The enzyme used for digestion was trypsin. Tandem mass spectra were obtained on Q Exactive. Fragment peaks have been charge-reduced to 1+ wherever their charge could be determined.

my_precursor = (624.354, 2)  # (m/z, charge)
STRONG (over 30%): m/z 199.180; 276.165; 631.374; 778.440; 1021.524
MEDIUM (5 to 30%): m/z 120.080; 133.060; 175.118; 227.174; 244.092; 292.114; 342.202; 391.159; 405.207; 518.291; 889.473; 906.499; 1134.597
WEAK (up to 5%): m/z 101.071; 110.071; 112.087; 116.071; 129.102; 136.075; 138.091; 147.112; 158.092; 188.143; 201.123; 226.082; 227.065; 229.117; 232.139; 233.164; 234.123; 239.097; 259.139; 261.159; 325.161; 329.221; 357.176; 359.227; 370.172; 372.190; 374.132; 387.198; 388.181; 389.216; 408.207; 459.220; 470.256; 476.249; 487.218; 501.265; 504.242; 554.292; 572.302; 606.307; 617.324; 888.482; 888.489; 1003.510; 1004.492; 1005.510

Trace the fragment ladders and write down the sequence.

The precursor at m/z 624.354, charge 2+, has a neutral mass of 1246.693 Da.

y ions, from the C-terminus, starting at water plus a proton (19.018):
y1 175.118: +156.100 = R
y2 276.165: +101.047 = T
y3 405.207: +129.042 = E
y4 518.291: +113.084 = L/I
y5 631.374: +113.083 = L/I
y6 778.440: +147.066 = F
y7 906.499: +128.059 = Q
y8 1021.524: +115.025 = D
The whole peptide (MH+) lies 226.18 above the last y ion, matching tentatively L/I + L/I

b ladder, starting at 1.007 for a proton, read from the N-terminus:
b2 227.174: +226.167 = tentatively L/I + L/I
b3 342.202: +115.028 = D
b4 470.256: +128.054 = Q
b5 617.324: +147.068 = F

Together the steps give [gap 226.167]DQFLLETR, with each open stretch written as its mass. Mass does not tell L from I, so L stands for either.

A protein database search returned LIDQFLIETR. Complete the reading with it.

The gap of 226.167 is LI, calculated 226.168.
Whole peptide: calculated 1246.692 Da, measured 1246.693.

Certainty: confident
What each peak is: 101.071 imm Q, 112.087 imm R-NH3, 120.080 imm F, 158.092 y1-NH3, 175.118 y1, 199.180 a2, 201.123 int(ID-CO), 227.174 b2, 229.117 int(ID), 233.164 int(FL-CO), 244.092 int(DQ), 259.139 y2-NH3, 261.159 int(FL), 276.165 y2, 342.202 b3, 357.176 int(IDQ), 387.198 y3-H2O, 388.181 y3-NH3, 389.216 int(QFL), 391.159 int(DQF), 405.207 y3, 470.256 b4, 501.265 y4-NH3, 504.242 int(IDQF), 518.291 y4, 617.324 b5, 631.374 y5, 778.440 y6, 888.489 y7-H2O, 889.473 y7-NH3, 906.499 y7, 1003.510 y8-H2O, 1004.492 y8-NH3, 1021.524 y8